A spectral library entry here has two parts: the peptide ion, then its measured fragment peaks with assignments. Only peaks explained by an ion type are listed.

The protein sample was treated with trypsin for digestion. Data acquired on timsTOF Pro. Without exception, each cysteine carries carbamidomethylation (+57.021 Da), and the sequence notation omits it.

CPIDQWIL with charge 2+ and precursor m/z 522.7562
240.0784	21	b2-H2O
371.1705	50	b3
468.1926	25	b4-H2O
486.2004	80	b4
597.2271	26	b5-NH3
614.2519	100	b5
800.3401	21	b6
Conf.: 90%

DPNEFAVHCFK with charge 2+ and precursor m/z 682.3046
309.1202	25	b3-H2O
454.2036	29	y3
456.1624	35	b4
576.2660	25	y9²⁺
591.2620	46	y4
624.7919	100	y10²⁺
673.7982	22	prec-NH3²⁺
674.2703	34	b6
761.3675	86	y6
908.4490	75	y7
Conf.: 99%